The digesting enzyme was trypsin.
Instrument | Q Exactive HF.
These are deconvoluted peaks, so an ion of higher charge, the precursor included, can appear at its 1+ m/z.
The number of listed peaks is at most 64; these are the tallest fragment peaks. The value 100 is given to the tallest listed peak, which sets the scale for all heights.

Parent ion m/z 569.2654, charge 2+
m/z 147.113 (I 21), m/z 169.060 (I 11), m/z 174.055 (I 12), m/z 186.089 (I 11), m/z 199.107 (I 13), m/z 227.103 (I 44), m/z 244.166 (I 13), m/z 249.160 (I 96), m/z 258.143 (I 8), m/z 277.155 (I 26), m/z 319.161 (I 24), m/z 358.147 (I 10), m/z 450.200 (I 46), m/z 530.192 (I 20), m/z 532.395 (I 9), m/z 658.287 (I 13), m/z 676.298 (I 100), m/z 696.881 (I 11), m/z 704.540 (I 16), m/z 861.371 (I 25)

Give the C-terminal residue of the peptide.
K, that is, lysine.

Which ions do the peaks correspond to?
147.113 y1 +K | 319.161 y3 +GD | 450.200 y4 +M | 676.298 y6 +PE | 861.371 y8 +GQ | 277.155 b2 +YL | 658.287 y6-H2O | 249.160 a2 | 186.089 GQ internal | 199.107 PE-CO internal | 227.103 PE internal | 530.192 PEMGD internal

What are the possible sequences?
{"YLGQPEMGDK": "99%"}